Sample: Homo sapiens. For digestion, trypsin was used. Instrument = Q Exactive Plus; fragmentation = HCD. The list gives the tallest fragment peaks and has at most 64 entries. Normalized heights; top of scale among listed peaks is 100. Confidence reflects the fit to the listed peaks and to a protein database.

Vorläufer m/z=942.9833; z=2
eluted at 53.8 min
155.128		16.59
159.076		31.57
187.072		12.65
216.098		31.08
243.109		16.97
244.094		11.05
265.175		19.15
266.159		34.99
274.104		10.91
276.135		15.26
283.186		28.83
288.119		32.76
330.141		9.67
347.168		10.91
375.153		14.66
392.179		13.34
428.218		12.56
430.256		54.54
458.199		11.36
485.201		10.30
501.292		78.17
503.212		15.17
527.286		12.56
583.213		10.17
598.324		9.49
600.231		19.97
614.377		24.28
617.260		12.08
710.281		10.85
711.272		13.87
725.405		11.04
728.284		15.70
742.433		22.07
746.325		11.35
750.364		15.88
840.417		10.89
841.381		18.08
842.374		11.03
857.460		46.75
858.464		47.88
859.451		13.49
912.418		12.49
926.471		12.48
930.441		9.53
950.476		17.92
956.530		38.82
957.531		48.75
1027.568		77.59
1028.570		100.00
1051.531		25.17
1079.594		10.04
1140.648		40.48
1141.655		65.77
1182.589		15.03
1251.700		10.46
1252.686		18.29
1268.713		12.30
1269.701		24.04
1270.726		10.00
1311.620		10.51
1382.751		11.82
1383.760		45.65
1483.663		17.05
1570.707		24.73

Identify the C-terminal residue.
K = lysine.

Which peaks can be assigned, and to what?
{"155.128": "y1 +K(+8.01)", "283.186": "y2 +Q", "430.256": "y3 +F", "501.292": "y4 +A", "614.377": "y5 +I", "742.433": "y6 +Q", "857.460": "y7 +D", "956.530": "y8 +V", "1027.568": "y9 +A", "1140.648": "y10 +L", "1268.713": "y11 +Q", "1382.751": "y12 +N", "159.076": "b2 +TG", "288.119": "b3 +E", "375.153": "b4 +S", "503.212": "b5 +Q", "617.260": "b6 +N", "265.175": "y2-H2O", "266.159": "y2-NH3", "725.405": "y6-NH3", "1251.700": "y11-NH3", "485.201": "b5-H2O", "600.231": "b6-NH3", "728.284": "b7-NH3", "841.381": "b8-NH3", "912.418": "b9-NH3", "187.072": "internal-GE", "216.098": "internal-SQ", "243.109": "internal-QN", "244.094": "internal-DQ", "274.104": "internal-GES", "276.135": "internal-FQ", "330.141": "internal-SQN", "428.218": "internal-DQIA", "458.199": "internal-SQNQ", "858.464": "y7 iso1", "1028.570": "y9 iso1"}

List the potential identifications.
TGESQNQLAVDQIAFQK(+8.01)
Reliability: very strong
Lower-ranked matches: none found

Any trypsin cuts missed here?
Count: 0.

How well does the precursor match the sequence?
Calc. m/z 942.9807, error +2.8 ppm.

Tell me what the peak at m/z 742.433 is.
m/z: 742.433 | Ion: y6 | Description: the last 6 residues (QIAFQK), charge 1+